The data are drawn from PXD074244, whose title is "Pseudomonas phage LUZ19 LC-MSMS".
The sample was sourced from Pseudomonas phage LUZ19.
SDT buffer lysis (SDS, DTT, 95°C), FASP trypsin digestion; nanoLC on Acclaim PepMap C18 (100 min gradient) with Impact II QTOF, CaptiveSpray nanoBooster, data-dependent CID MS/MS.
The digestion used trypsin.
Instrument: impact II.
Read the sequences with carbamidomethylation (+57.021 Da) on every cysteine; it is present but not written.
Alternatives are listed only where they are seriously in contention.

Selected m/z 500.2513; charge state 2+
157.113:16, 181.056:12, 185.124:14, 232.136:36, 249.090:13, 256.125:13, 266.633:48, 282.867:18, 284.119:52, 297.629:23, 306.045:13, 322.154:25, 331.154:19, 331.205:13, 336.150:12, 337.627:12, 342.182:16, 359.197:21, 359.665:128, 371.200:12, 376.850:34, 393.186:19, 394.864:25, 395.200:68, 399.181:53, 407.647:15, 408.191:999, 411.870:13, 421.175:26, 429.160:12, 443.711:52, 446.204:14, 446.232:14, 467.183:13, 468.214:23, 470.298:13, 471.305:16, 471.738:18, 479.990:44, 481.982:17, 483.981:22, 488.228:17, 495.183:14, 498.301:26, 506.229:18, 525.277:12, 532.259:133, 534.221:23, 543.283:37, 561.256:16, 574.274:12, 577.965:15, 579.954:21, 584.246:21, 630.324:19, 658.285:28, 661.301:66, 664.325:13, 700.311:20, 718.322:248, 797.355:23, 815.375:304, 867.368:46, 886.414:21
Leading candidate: LAPGEHYGR [99%]
PTMs: none | Formula: C44H66N14O13 | Error: -5.3 ppm | Cleavages seen: 7 of 8 | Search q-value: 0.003 | Species: Pseudomonas phage | Peptide ends: one end was not made by the enzyme | Order not fixed by the main ion series: G8-R9
Peak assignments:
157.113:16 <n/a>, 181.056:12 <n/a>, 185.124:14 <n/a>, 232.136:36 <y2>, 249.090:13 <n/a>, 256.125:13 <n/a>, 266.633:48 <y4++>, 282.867:18 <n/a>, 284.119:52 <n/a>, 297.629:23 <n/a>, 306.045:13 <n/a>, 322.154:25 <n/a>, 331.154:19 <y5++>, 331.205:13 <n/a>, 336.150:12 <n/a>, 337.627:12 <n/a>, 342.182:16 <n/a>, 359.197:21 <n/a>, 359.665:128 <y6++>, 371.200:12 <n/a>, 376.850:34 <n/a>, 393.186:19 <n/a>, 394.864:25 <n/a>, 395.200:68 <y3>, 399.181:53 <y7-H2O++>, 407.647:15 <n/a>, 408.191:999 <y7++>, 411.870:13 <n/a>, 421.175:26 <n/a>, 429.160:12 <n/a>, 443.711:52 <y8++>, 446.204:14 <n/a>, 446.232:14 <n/a>, 467.183:13 <n/a>, 468.214:23 <n/a>, 470.298:13 <n/a>, 471.305:16 <n/a>, 471.738:18 <n/a>, 479.990:44 <n/a>, 481.982:17 <n/a>, 483.981:22 <n/a>, 488.228:17 <n/a>, 495.183:14 <n/a>, 498.301:26 <n/a>, 506.229:18 <n/a>, 525.277:12 <n/a>, 532.259:133 <y4>, 534.221:23 <n/a>, 543.283:37 <n/a>, 561.256:16 <n/a>, 574.274:12 <n/a>, 577.965:15 <n/a>, 579.954:21 <n/a>, 584.246:21 <int. PGEHY>, 630.324:19 <n/a>, 658.285:28 <n/a>, 661.301:66 <y5>, 664.325:13 <n/a>, 700.311:20 <y6-H2O>, 718.322:248 <y6>, 797.355:23 <n/a>, 815.375:304 <y7>, 867.368:46 <n/a>, 886.414:21 <y8>